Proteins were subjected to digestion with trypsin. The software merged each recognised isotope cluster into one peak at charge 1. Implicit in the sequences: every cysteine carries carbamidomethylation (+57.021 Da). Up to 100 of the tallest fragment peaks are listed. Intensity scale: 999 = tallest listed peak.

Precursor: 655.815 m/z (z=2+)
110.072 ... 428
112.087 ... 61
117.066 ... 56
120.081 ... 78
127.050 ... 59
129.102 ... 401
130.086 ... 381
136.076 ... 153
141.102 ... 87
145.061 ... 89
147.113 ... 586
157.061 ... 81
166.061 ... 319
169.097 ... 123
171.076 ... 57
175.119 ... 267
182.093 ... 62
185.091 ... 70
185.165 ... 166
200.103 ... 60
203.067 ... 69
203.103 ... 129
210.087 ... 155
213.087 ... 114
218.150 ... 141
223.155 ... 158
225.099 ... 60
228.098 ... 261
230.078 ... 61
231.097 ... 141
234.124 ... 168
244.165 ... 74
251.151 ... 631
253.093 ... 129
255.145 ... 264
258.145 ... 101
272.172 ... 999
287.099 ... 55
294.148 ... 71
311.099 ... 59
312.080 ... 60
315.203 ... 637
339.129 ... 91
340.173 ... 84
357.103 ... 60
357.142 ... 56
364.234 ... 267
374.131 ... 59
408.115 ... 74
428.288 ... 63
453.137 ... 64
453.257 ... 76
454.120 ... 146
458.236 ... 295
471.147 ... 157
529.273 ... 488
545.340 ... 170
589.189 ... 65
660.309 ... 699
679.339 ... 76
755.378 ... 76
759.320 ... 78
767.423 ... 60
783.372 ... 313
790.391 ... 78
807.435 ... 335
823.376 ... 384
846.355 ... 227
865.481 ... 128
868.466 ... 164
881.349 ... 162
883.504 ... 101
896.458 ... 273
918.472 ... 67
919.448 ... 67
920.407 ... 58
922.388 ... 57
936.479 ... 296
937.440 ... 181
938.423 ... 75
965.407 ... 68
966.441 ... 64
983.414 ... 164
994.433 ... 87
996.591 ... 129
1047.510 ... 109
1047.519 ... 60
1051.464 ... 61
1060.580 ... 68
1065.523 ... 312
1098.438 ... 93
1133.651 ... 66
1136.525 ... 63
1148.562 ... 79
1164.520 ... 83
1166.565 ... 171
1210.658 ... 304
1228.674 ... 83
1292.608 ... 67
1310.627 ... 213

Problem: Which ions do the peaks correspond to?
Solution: 147.11 is y1+ +K, 545.34 is y4+ +RLE, 807.44 is y6+ +FD, 936.48 is y7+ +E, 1065.52 is y8+ +E, 1166.57 is y9+ +T, 145.06 is b2+ +GS, 922.39 is b8+, 1164.52 is b10+ +LE, 129.10 is y1-H2O+, 130.09 is y1-NH3+, 258.15 is y2-H2O+, 918.47 is y7-H2O+, 919.45 is y7-NH3+, 1047.51 is y8-H2O+, 1148.56 is y9-H2O+, 127.05 is b2-H2O+, 228.10 is b3-H2O+, 357.14 is b4-H2O+, 117.07 is a2+, 1136.53 is a10+, 1310.63 is prec+, 112.09 is Imm-R-NH3, 120.08 is Imm-F

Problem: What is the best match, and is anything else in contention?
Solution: GSTEEFDRLEK - 99%